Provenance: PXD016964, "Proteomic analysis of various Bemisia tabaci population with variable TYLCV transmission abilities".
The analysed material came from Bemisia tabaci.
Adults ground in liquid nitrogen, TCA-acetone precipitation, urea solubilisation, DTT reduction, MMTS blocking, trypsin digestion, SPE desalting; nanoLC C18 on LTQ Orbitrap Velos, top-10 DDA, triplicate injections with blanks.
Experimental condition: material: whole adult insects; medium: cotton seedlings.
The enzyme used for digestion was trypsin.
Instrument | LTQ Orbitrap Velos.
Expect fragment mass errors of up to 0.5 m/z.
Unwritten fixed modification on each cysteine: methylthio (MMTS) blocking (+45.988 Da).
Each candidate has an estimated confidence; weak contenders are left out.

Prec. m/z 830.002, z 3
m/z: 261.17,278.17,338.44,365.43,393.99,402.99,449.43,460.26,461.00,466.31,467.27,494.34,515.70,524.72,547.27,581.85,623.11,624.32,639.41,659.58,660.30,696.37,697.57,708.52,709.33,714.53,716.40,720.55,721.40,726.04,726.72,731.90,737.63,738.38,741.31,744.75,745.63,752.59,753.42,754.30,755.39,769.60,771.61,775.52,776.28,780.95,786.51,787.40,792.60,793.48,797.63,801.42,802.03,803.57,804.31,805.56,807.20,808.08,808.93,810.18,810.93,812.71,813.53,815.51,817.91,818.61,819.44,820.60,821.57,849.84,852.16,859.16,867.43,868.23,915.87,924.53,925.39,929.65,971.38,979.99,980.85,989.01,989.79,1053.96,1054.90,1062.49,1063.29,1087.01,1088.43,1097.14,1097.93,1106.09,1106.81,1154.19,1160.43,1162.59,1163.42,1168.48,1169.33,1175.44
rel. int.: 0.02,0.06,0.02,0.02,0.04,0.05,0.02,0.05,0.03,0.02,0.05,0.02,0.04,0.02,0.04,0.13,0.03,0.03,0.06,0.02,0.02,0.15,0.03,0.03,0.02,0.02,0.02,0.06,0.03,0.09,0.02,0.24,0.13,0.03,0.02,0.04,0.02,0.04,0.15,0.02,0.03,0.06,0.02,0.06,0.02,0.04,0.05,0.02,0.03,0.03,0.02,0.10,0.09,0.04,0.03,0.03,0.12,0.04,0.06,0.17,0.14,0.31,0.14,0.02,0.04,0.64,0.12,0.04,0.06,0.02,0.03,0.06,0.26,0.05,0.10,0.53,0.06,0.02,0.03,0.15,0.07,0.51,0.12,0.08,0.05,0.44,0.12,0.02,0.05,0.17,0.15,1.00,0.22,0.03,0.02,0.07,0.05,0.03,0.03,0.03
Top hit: YNSFENNNNNDNEDEKNNSGR
Assignment confidence: near certain, 99%
Formula: C97H142N34O44
Intensity explained: 46%
Neutral mass: 2486.984 Da
Assigned peaks:
m/z 547.27: y5
m/z 804.31: y7
m/z 1162.59: y10
m/z 581.85: y10++
m/z 639.41: y11++
m/z 696.37: y12++
m/z 753.42: y13++
m/z 810.18: y14++
m/z 867.43: y15++
m/z 924.53: y16++
m/z 989.01: y17++
m/z 1062.49: y18++
m/z 1106.09: y19++
m/z 278.17: b2
m/z 755.39: b6
m/z 801.42: y14-H2O++
m/z 979.99: y17-H2O++
m/z 915.87: y16-NH3++ or y16-H2O++
m/z 1097.14: y19-H2O++ or b9
m/z 1163.42: y10 iso1